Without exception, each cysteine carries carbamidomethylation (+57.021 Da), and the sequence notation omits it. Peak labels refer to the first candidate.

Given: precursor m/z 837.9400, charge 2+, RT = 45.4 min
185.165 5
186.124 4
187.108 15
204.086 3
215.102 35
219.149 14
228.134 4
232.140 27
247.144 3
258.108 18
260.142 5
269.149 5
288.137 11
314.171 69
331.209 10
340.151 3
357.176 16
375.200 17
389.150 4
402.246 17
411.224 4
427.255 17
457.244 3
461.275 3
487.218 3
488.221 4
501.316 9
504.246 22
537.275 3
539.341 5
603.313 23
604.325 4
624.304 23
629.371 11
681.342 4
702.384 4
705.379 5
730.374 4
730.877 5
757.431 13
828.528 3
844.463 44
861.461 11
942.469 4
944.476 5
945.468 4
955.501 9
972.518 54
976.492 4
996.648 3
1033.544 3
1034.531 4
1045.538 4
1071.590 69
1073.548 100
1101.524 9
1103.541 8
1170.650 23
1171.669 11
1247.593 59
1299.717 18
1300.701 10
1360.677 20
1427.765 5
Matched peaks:
mz,ion
232.140,y2 +GR
331.209,y3 +V
402.246,y4 +A
501.316,y5 +V
629.371,y6 +Q
757.431,y7 +Q
844.463,y8 +S
972.518,y9 +Q
1071.590,y10 +V
1170.650,y11 +V
1299.717,y12 +E
1427.765,y13 +Q
247.144,b2 +FV
375.200,b3 +Q
504.246,b4 +E
603.313,b5 +V
702.384,b6 +V
1045.538,b9 +QSQ
955.501,y9-NH3
705.379,y13-H2O(2+)
487.218,b4-NH3
219.149,a2
228.134,int. VQ
258.108,int. QE
357.176,int. VQE
Top candidate: FVQEVVQSQQVAVGR picked at isotope +1
Certainty: 90%
Other possibilities: none
Explained intensity: 47%; Bond coverage: 12 of 14; Protein: Rho guanine nucleotide exchange factor 1 (ARHGEF1, Q92888); Observed mass: 1673.865 Da (M+1 peak)

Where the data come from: Sample species: Homo sapiens. Sample conditions: material: exosomes (extracellular vesicles) from AML blasts; clinical group: acute myeloid leukemia; method: LC-MS/MS, Q Exactive. The digest was prepared with trypsin. Fragmentation method: HCD.